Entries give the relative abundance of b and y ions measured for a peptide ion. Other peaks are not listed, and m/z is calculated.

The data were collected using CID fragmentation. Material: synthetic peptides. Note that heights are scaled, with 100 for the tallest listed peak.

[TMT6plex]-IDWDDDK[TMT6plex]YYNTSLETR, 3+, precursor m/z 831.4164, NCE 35
809.9174 | 100% y11²⁺
752.4039 | 88% y10²⁺
1017.9839 | 48% y14²⁺
1109.0413 | 32% b14²⁺
867.4308 | 31% y12²⁺
989.4413 | 30% b6
759.3875 | 25% b4
458.2812 | 23% b2
874.4144 | 22% b5
1159.5651 | 20% b15²⁺
755.3849 | 13% b8²⁺
1075.4974 | 12% y15²⁺
820.4159 | 7% y7
893.9380 | 7% b10²⁺
1044.5199 | 7% b13²⁺
1503.8004 | 7% y10
276.1666 | 6% y2
343.2543 | 5% b1
673.8533 | 5% b7²⁺
706.3730 | 5% y6
944.4619 | 5% b11²⁺
983.4792 | 5% y8
987.9779 | 4% b12²⁺
1146.5426 | 4% y9
605.3253 | 3% y5
644.3605 | 3% b3
836.9166 | 2% b9²⁺
924.9443 | 2% y13²⁺
573.7749 | 1% y9²⁺

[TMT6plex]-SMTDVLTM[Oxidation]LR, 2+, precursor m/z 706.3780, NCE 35
664.3173 | 100% b4
748.4386 | 50% y6
763.3857 | 17% b5
876.4698 | 17% b6

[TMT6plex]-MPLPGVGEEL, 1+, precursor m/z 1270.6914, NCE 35
700.3512 | 100% y7
910.4880 | 50% y9
571.3475 | 41% b3
1139.5968 | 39% b9
824.4902 | 25% b6
1010.5542 | 25% b8
725.4218 | 12% b5
881.5116 | 8% b7
458.2635 | 5% b2
361.2107 | 4% b1
813.4352 | 3% y8
546.2770 | 1% y5

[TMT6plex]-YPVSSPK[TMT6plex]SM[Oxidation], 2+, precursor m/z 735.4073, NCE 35
1077.5812 | 100% y8
393.2336 | 82% b1
652.8843 | 27% b8²⁺
609.3683 | 18% b7²⁺
589.3547 | 9% b3
676.3867 | 9% b4
707.3959 | 9% y4
763.4188 | 9% b5
881.4600 | 9% y6

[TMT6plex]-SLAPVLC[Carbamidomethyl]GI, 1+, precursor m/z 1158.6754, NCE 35
501.3234 | 100% b3
810.5287 | 86% b6
697.4446 | 84% b5
970.5593 | 75% b7
658.3593 | 48% y6
1027.5808 | 35% b8
430.2863 | 34% b2
598.3762 | 15% b4
729.3964 | 14% y7
462.2381 | 4% y4
842.4804 | 3% y8
349.1540 | 2% y3

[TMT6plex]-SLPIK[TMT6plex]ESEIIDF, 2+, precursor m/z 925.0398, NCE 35
842.5003 | 100% b11²⁺
671.9028 | 51% b8²⁺
728.4448 | 37% b9²⁺
784.9868 | 37% b10²⁺
1419.7932 | 7% y10
430.2863 | 5% b2
563.8654 | 5% b6²⁺
607.3815 | 4% b7²⁺
317.2022 | 3% b1
640.4232 | 2% b4
1209.6565 | 2% y8
1126.7236 | 1% b6
1342.7982 | 1% b8
1455.8823 | 1% b9
1532.8773 | 1% y11

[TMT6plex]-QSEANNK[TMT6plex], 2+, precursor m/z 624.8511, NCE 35
891.4733 | 100% y6
675.3987 | 68% y4
574.3034 | 55% b3
358.2288 | 50% b1
376.2757 | 29% y1
490.3187 | 25% y2
873.4264 | 24% b6
604.3616 | 21% y3
759.3834 | 21% b5
804.4413 | 21% y5
645.3405 | 18% b4
445.2608 | 11% b2
402.7243 | 3% y5²⁺
446.2403 | 3% y6²⁺

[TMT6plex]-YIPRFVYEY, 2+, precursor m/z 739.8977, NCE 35
649.3608 | 100% b8²⁺
973.4778 | 45% y7
506.3176 | 35% b2
393.2336 | 30% b1
1086.5619 | 26% y8
584.8395 | 21% b7²⁺
380.2394 | 12% b4²⁺
503.3078 | 9% b6²⁺
1005.6083 | 6% b6
1168.6716 | 6% b7
453.7736 | 5% b5²⁺
474.1871 | 5% y3
1297.7142 | 4% b8
759.4715 | 3% b4
876.4250 | 2% y6
906.5399 | 2% b5
311.1237 | 1% y2

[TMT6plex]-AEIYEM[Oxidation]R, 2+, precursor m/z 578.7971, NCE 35
835.4399 | 100% b5
322.1544 | 26% y2
706.3973 | 14% b4
430.2499 | 13% b2
543.3340 | 9% b3
727.3444 | 6% y5
982.4753 | 4% b6
175.1190 | 3% y1
301.2073 | 3% b1
856.3869 | 3% y6
614.2603 | 1% y4

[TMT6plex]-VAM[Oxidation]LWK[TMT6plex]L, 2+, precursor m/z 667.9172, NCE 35
602.3698 | 100% b6²⁺
329.2386 | 44% b1
1006.5957 | 42% y6
489.3598 | 33% y2
660.3952 | 32% b4
788.5232 | 28% y4
675.4391 | 26% y3
400.2757 | 25% b2
547.3112 | 19% b3
846.4745 | 14% b5
935.5586 | 14% y5
503.8015 | 5% y6²⁺

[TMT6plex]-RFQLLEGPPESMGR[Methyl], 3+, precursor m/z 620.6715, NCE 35
508.8082 | 100% b6²⁺
593.2712 | 71% y5
844.3982 | 67% y8
690.3239 | 56% y6
836.4399 | 50% b13²⁺
537.3189 | 47% b7²⁺
585.8453 | 42% b8²⁺
394.1920 | 41% y7²⁺
698.8929 | 40% b10²⁺
444.2869 | 39% b5²⁺
787.3767 | 38% y7
464.2286 | 34% y4
774.4824 | 27% b4
742.4089 | 23% b11²⁺
807.9292 | 21% b12²⁺
973.4407 | 20% y9
387.7448 | 19% b4²⁺
1016.6090 | 19% b6
377.1966 | 18% y3
1073.6305 | 18% b7
533.3397 | 16% b2
189.1346 | 12% y1
345.6656 | 10% y6²⁺
661.3983 | 10% b3
887.5665 | 10% b5
331.2028 | 8% b3²⁺
634.3716 | 8% b9²⁺
487.2240 | 7% y9²⁺
543.7661 | 7% y10²⁺
246.1561 | 6% y2
386.2713 | 6% b1
1086.5248 | 6% y10
422.7027 | 4% y8²⁺
664.3373 | 2% y12²⁺
1199.6089 | 2% y11
193.6393 | 1% b1²⁺
232.6179 | 1% y4²⁺
267.1735 | 1% b2²⁺
1327.6675 | 1% y12

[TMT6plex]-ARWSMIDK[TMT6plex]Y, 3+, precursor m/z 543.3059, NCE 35
654.3660 | 100% y3
539.3391 | 66% y2
431.2338 | 42% b5²⁺
767.4501 | 40% y4
487.7758 | 32% b6²⁺
229.1579 | 19% b2²⁺
545.2892 | 19% b7²⁺
365.7135 | 18% b4²⁺
861.4603 | 14% b5
1089.5713 | 14% b7
898.4905 | 12% y5
457.3084 | 11% b2
586.3046 | 10% y7²⁺
301.2073 | 7% b1
384.2287 | 7% y4²⁺
985.5226 | 7% y6
723.9182 | 5% b8²⁺
974.5443 | 5% b6
182.0812 | 4% y1
322.1975 | 4% b3²⁺
664.3552 | 4% y8²⁺
730.4198 | 4% b4
1171.6019 | 4% y7
493.2649 | 3% y6²⁺
643.3878 | 3% b3

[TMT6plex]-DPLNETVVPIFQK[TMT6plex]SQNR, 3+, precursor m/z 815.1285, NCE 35
1050.0941 | 100% y16²⁺
1346.7742 | 49% y9
673.8907 | 38% y9²⁺
345.1971 | 26% b1
1097.6040 | 22% b8
998.5356 | 19% b7
1136.6373 | 17% y7
555.3340 | 15% b3
1135.1333 | 15% b16²⁺
669.3769 | 13% b4
899.4672 | 12% b6
723.4249 | 11% y10²⁺
798.4195 | 11% b5
823.4830 | 10% y12²⁺
945.0258 | 9% y14²⁺
970.5665 | 9% b13²⁺
772.9592 | 6% y11²⁺
1445.8427 | 6% y10
442.2499 | 5% b2
989.5690 | 5% y6
504.2525 | 4% y4
568.8223 | 4% y7²⁺
861.5104 | 4% y5
888.0043 | 3% y13²⁺
1001.5678 | 3% y15²⁺
1249.7214 | 3% y8
1078.1118 | 2% b15²⁺
495.2881 | 1% y6²⁺
625.3644 | 1% y8²⁺
1014.0825 | 1% b14²⁺
1307.7408 | 1% b10
1544.9110 | 1% y11